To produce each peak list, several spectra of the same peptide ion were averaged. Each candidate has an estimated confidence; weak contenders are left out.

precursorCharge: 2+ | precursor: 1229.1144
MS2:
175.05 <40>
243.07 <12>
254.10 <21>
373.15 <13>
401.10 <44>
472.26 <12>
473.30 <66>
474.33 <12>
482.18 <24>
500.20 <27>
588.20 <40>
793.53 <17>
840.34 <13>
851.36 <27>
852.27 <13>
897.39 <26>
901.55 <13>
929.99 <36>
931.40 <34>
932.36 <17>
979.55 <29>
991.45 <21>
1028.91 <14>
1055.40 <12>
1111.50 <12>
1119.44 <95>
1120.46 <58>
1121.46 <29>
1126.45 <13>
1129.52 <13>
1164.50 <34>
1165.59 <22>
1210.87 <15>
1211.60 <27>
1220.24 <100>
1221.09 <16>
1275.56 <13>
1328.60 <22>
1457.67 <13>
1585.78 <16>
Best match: GTIEVVGTDKETTTQGHDDLGKR
Estimated confidence: confident
Modified residues: none | Calculated monoisotopic mass: 2456.2143 Da | Bond coverage: 14 of 22 | Organism: Zea mays | Order taken from the database: G1-E4, T14-Q15, H17-D18, L20-K22
Fragment ions: 175.05 is y1, 254.10 is b3-H2O, 373.15 is a4, 401.10 is b4, 472.26 is a5, 473.30 is y4, 474.33 is y4 isotope, 482.18 is b5-H2O, 500.20 is b5, 588.20 is y5, 793.53 is y14^2, 840.34 is y7, 851.36 is y15^2, 897.39 is y8, 901.55 is y16^2, 929.99 is y17^2, 979.55 is y18^2, 1028.91 is y19^2, 1111.50 is b11-H2O, 1126.45 is y10, 1129.52 is b11, 1220.24 is parent-H2O^2, 1328.60 is y12, 1457.67 is y13, 1585.78 is y14

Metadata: The sample material stems from Zea mays. The technique used to fragment the peptides was HCD. Fragment masses are of low resolution, good to about 0.5 m/z.